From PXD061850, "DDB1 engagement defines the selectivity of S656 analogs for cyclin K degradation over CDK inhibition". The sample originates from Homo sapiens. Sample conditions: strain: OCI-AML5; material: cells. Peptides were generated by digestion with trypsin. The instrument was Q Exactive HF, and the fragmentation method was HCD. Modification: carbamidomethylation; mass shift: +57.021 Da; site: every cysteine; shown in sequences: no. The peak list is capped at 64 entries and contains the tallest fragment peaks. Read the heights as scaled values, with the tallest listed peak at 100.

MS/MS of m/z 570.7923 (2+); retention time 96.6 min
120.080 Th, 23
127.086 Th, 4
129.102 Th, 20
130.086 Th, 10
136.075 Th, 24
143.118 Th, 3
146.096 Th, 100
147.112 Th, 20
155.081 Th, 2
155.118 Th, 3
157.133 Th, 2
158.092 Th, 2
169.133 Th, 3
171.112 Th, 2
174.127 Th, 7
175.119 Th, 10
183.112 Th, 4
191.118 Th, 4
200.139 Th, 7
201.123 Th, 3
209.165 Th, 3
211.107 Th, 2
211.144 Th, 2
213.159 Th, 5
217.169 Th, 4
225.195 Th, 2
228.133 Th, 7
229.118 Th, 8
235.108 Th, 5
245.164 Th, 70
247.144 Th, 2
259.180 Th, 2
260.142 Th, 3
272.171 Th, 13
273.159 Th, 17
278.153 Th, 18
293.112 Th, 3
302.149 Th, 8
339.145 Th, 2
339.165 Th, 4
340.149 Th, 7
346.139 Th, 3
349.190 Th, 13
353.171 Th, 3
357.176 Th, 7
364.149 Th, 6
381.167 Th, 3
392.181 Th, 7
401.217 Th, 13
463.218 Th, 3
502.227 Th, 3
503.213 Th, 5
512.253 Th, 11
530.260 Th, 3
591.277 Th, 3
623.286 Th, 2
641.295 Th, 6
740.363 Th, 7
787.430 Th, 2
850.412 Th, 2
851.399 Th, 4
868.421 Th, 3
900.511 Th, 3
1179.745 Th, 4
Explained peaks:
ion	m/z
Imm-F	120.080
y1-H2O	129.102
y1-NH3	130.086
Imm-Y	136.075
y1	147.112
internal-QV-CO	200.139
internal-VE-CO	201.123
internal-VE-H2O	211.107
internal-QV	228.133
internal-VE	229.118
internal-YA	235.108
a2	245.164
y2-H2O	260.142
b2	273.159
y2	278.153
internal-EY	293.112
internal-QVE-H2O	339.165
internal-EYA-H2O	346.139
y3	349.190
internal-QVE	357.176
internal-EYA	364.149
internal-VEY	392.181
b3	401.217
internal-VEYA	463.218
y4	512.253
y5-H2O	623.286
y5	641.295
y6	740.363
y7-H2O	850.412
y7-NH3	851.399
y7	868.421
Call: [+26.0157]-VFQVEYAMK, highly likely, 85%; something else, less likely, 15%
Mass error: +1.3 ppm
Matched intensity: 60%
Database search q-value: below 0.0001
Protein: Proteasome subunit alpha type-3 (PSMA3, P25788)
Location: 21-29
Protein's organism: Homo sapiens
Observed mass: 1139.570 Da
Order taken from the database: V1-F2